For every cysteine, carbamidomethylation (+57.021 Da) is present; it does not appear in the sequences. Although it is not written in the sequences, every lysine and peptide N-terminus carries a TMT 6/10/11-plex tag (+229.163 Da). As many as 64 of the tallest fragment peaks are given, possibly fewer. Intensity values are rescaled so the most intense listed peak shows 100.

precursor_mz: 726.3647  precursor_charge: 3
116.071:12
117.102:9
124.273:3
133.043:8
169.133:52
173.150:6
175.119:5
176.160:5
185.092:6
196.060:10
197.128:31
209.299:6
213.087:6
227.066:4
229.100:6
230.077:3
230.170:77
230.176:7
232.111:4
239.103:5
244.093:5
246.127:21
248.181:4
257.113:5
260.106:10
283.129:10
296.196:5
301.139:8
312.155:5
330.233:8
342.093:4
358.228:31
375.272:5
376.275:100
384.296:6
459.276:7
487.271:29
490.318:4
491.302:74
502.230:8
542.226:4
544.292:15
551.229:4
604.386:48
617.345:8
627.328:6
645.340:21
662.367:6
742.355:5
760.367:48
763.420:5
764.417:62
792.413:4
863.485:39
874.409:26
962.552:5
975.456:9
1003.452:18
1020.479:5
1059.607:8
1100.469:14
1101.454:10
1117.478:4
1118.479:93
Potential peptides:
- QEGTDNEDPVVCLDK (99%)
Modifications: only the fixed ones
Monoisotopic mass: 2176.0724 Da
Precursor error: -0.0 ppm
Intensity explained: 83%
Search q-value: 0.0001
Protein: Sickle tail protein homolog (KIAA1217, Q5T5P2)
Organism: Homo sapiens
Identified fragments: 376.275 (y1) | 1118.479 (b8) | 230.170 (cleaved tag) | 491.302 (y2) | 764.417 (y4) | 169.133 (internal PV-CO) | 604.386 (y3) | 760.367 (b5) | 863.485 (y5) | 358.228 (b1) | 197.128 (internal PV) | 487.271 (b2) | 874.409 (b6) | 645.340 (b4) | 1003.452 (b7) | 544.292 (b3) | 1100.469 (b8-H2O) | 1101.454 (b8-NH3) | 260.106 (internal VC) | 975.456 (a7) | 330.233 (a1) | 133.043 (C(cam) immonium) | 617.345 (a4) | 1059.607 (y7) | 459.276 (a2) | 185.092 (internal DP-CO) | 627.328 (b4-H2O) | 213.087 (internal DP) | 742.355 (b5-H2O) | 244.093 (internal NE) | 962.552 (y6) | 296.196 (internal PVV) | 312.155 (internal DPV) | 232.111 (internal VC-CO) | 230.077 (internal DN)

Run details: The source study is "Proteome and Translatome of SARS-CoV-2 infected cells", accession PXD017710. In terms of species, the sample is from Homo sapiens. Recorded for this sample: run type: fraction series; material: cells; fraction: 1. The peptides result from digestion with trypsin. Recorded with HCD fragmentation (instrument: Q Exactive HF).